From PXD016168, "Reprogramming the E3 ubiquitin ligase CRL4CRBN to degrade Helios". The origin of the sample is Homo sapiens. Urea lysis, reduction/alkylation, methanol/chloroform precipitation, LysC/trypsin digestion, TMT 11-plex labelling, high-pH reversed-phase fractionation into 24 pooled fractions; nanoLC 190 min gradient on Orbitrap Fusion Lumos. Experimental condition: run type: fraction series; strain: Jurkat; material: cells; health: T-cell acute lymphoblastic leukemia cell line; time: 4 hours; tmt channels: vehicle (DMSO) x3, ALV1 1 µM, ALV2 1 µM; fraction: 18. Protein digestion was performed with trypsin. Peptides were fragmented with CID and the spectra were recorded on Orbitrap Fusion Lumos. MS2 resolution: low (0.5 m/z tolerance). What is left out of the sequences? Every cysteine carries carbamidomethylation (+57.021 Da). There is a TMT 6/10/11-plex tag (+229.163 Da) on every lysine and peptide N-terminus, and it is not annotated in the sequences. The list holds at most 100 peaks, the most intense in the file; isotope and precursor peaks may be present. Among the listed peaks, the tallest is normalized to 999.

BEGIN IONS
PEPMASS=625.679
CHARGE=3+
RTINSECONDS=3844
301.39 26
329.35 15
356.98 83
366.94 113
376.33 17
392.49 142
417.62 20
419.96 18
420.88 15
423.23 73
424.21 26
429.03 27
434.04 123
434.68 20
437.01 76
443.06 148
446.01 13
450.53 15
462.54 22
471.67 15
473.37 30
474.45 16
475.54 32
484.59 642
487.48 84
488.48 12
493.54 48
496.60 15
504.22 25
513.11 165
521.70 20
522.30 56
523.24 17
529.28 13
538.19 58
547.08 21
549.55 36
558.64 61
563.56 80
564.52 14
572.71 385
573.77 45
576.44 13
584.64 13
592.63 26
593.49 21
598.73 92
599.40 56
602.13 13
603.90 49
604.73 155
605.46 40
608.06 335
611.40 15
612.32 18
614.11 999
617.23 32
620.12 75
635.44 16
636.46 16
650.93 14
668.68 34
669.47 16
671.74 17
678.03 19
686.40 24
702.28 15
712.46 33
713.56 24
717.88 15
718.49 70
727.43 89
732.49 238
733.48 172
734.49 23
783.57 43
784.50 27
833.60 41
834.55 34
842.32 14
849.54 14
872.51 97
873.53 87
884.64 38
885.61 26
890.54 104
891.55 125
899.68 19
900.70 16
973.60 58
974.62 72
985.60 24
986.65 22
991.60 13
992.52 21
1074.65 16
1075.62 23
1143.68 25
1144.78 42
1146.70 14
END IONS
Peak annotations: 423.23 y3+ +TM(ox)R, 522.30 y4+ +V, 732.49 y6+ +PL, 366.94 y6++, 833.60 y7+ +T, 890.54 y8+ +G, 547.08 y10++ +TT, 712.46 b5+, 356.98 b5++, 783.57 b6+ +A, 392.49 b6++, 884.64 b7+ +T, 443.06 b7++, 985.60 b8+ +T, 1143.68 b10+ +GT, 572.71 b10++, 872.51 y8-H2O+, 484.59 b8-H2O++, 513.11 b9-H2O++, 563.56 b10-H2O++, 301.39 a1+, 487.48 b3+ or y9-H2O++, 424.21 y3+ M+1, 523.24 y4+ M+1, 784.50 b6+ M+1, 885.61 b7+ M+1
Call: VTGPQATTGTPLVTM(ox)R
Posterior probability: 0.99
Molecular formula: C77[13C]4H140N21[15N]O26S
Theoretical neutral mass: 1874.0134 Da
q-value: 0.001
Protein: Host cell factor 1 (HCFC1, P51610)
Position in protein: 489-504
Taxon: Homo sapiens